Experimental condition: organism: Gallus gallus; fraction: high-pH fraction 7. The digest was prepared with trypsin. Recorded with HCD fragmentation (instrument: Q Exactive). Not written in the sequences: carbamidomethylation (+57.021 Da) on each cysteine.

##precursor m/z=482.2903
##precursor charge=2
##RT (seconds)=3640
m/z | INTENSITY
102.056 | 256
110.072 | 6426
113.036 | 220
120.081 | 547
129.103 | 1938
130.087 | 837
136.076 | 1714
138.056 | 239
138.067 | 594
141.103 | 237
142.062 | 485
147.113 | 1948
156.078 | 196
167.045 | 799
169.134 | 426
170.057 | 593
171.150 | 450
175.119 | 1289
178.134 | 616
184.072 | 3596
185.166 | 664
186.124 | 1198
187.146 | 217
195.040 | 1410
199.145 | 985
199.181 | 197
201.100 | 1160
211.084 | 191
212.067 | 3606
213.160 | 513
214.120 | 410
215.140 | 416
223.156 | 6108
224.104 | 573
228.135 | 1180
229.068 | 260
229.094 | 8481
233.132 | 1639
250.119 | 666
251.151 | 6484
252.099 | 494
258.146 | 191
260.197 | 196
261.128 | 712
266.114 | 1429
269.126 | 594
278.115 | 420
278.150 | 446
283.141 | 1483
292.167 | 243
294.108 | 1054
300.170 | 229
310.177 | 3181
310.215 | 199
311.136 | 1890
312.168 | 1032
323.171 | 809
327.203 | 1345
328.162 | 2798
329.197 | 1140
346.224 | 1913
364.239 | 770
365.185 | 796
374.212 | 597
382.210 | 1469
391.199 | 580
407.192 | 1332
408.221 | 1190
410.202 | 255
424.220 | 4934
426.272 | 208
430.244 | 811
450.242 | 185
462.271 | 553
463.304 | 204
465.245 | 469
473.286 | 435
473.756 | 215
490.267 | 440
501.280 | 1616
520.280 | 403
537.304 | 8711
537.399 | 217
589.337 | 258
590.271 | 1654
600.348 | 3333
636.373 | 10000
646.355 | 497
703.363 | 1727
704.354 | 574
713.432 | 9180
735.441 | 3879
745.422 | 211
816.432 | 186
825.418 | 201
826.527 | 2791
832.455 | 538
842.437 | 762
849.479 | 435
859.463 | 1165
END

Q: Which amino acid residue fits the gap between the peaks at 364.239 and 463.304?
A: The match is valine (V): gap 99.065, residue mass 99.068.

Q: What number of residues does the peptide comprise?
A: Number of residues: 9.

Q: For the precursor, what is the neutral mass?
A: Evaluating 2 × (m/z − 1.00728) gives 962.566 Da.

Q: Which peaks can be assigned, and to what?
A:
y1 +R	175.119
y3 +PG	329.197
y4 +T	430.244
y5 +A	501.280
y6 +V	600.348
y7 +L	713.432
y8 +L	826.527
b2 +HL	251.151
b3 +L	364.239
b4 +V	463.304
y3-NH3	312.168
y6-NH3++	292.167
b3-H2O	346.224
a2	223.156
p-H2O++	473.286
Imm-H	110.072

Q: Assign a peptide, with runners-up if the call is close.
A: HLLVATPGR (0.98)

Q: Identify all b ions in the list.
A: b2, b3 and b4.

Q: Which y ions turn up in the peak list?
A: y1, y3, y4, y5, y6, y7 and y8.